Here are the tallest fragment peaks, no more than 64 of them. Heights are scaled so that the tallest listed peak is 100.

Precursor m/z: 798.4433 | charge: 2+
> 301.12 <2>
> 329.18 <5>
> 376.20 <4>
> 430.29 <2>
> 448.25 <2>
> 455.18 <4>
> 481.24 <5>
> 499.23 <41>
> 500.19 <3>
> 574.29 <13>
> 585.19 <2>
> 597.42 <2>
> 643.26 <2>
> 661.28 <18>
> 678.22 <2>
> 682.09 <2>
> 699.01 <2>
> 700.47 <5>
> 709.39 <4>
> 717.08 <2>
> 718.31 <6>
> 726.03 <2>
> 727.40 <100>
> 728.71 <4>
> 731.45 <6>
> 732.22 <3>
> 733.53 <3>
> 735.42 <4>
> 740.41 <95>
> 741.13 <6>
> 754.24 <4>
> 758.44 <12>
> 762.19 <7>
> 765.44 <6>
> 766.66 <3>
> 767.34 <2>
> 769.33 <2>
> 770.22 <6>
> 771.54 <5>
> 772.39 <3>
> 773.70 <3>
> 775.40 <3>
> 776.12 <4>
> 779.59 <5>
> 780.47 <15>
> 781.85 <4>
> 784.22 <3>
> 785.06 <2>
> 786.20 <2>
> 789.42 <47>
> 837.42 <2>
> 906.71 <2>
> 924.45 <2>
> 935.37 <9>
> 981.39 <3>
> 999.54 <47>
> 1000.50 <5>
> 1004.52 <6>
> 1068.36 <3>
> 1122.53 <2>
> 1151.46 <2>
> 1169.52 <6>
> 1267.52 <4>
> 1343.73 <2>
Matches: {"[TMT6plex]-VTS[Phospho]PLQSPTK[TMT6plex]": 0.99}
PTMs: a TMT 6/10/11-plex tag on the N-terminus, phosphorylation on S3 and a TMT 6/10/11-plex tag on K10 | Molecular formula: C62[13C]8H121N14[15N]2O23P | Theoretical neutral mass: 1594.8737 Da | Precursor mass error: -1.0 ppm | Backbone bonds with an ion: 6 of 9 | Organism: Homo sapiens | Observed mass: 1594.872 Da | Residues whose order the peaks leave open: P4-Q6, P8-T9
Fragment annotation: 376.20 y1; 574.29 y3; 661.28 y4; 999.54 y7; 1267.52 y9; 329.18 b1; 430.29 b2; 935.37 b6; 643.26 y4-H2O; 1169.52 y9-H3PO4; 499.23 b3-H3PO4; 709.39 b5-H3PO4; 837.42 b6-H3PO4; 924.45 b7-H3PO4; 1004.52 b7-H2O; 1122.53 b9-H3PO4; 301.12 a1; 500.19 b3-H3PO4 isotope; 1000.50 y7 isotope

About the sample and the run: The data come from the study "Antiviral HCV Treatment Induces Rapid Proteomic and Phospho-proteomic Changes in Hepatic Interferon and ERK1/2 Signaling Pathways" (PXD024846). Source organism: Homo sapiens. MS used: Orbitrap Fusion. The fragment scans are low resolution (about ±0.5 m/z).